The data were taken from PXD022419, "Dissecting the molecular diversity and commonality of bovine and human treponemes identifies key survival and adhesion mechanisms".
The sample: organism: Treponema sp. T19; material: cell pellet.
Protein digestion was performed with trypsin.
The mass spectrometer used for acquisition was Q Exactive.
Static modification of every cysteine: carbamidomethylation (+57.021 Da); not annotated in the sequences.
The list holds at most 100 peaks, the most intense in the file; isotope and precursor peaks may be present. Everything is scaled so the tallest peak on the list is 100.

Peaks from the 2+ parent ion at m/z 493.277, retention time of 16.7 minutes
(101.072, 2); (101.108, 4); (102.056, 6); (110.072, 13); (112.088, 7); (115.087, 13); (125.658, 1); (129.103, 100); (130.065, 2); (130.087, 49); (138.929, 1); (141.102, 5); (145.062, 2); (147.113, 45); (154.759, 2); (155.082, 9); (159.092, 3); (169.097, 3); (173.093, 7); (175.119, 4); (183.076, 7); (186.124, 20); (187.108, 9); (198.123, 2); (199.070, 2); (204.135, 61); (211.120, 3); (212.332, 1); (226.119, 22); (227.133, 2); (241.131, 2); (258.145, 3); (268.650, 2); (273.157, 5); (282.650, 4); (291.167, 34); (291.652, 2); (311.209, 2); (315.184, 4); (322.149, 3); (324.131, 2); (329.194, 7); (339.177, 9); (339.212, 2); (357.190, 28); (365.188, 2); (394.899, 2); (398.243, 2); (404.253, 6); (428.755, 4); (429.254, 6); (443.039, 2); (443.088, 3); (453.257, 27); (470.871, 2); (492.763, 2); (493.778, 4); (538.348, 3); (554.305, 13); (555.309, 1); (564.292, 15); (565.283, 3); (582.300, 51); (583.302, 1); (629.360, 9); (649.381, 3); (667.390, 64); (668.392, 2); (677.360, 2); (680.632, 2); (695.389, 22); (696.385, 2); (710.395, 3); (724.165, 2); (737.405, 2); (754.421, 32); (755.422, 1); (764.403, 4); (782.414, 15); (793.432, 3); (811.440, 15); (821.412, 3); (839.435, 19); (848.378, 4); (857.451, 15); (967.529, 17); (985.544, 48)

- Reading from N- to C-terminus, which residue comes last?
  Lysine (K).

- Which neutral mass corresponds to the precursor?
  Taking the proton mass 1.00728 off the m/z and then multiplying by 2 gives 984.539 Da.

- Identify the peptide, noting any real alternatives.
  EARPQLSGK (99%)

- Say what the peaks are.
  y1 147.113; y2 204.135; y3 291.167; y4 404.253; y6 629.360; y6++ 315.184; y8++ 428.755; b3 357.190; b5 582.300; b5++ 291.652; b6 695.389; b7 782.414; b8 839.435; y1-H2O 129.103; y1-NH3 130.087; y2-H2O 186.124; y2-NH3 187.108; y3-H2O 273.157; y5-NH3++ 258.145; b2-H2O 183.076; b3-H2O 339.177; b5-H2O 564.292; b5-NH3 565.283; b5-H2O++ 282.650; b6-H2O 677.360; b7-H2O 764.403; b8-H2O 821.412; a1 102.056; a2 173.093; a3 329.194; a5 554.305; a6 667.390; a7 754.421; a8 811.440; parent 985.544; int SG 145.062; int PQ-CO 198.123; int PQ 226.119; int ARPQ 453.257; immonium Q 101.072; immonium K 101.108; immonium R-NH3 112.088; a5 isotope 555.309; b5 isotope 583.302; a6 isotope 668.392; a7 isotope 755.422

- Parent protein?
  OmpA-like domain-containing protein (HMPREF9195_00885, A0AA87NSX2, Treponema medium), residues 401 to 409.

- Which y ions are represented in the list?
  y1, y2, y3, y4, y6 and y8.